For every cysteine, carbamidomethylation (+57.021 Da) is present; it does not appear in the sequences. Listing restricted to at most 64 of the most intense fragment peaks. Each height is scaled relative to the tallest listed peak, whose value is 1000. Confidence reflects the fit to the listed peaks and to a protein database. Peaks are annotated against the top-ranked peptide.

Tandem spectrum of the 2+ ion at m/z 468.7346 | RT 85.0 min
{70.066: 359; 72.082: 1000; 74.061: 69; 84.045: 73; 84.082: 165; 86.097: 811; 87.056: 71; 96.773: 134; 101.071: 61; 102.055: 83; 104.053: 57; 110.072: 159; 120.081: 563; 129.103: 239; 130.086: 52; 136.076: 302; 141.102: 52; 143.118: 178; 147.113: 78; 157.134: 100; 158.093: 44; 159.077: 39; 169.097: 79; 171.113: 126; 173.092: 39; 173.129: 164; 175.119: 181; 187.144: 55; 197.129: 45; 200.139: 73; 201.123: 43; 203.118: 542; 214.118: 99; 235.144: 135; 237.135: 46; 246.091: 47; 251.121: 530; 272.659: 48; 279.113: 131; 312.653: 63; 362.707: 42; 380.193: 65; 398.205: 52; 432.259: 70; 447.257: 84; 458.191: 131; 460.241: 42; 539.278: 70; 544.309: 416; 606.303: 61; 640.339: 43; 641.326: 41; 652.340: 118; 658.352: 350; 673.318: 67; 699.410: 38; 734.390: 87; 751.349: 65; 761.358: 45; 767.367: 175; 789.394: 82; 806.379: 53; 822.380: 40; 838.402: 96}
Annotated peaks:
- y1 +K, 147.113
- y5, 447.257
- y6 +P, 544.309
- y6(2+), 272.659
- y7 +N, 658.352
- y8 +M, 789.394
- b2 +FM, 279.113
- y1-18, 129.103
- y1-17, 130.086
- y7-18, 640.339
- y7-17, 641.326
- a2, 251.121
- int MN, 246.091
- int PGGSV, 398.205
- immonium P, 70.066
- immonium V, 72.082
- immonium K-17, 84.082
- immonium N, 87.056
- immonium M, 104.053
- immonium F, 120.081
Interpretation: FMNPGGSVK 99%
Chemical formula: C41H65N11O12S
Precursor error: +1.2 ppm
Explained intensity: 47%
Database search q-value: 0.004
Specificity: one end was not made by the enzyme
Order not fixed by the main ion series: G5-V8

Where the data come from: The enzyme used for digestion was trypsin. The instrument was Q Exactive, and the fragmentation method was HCD.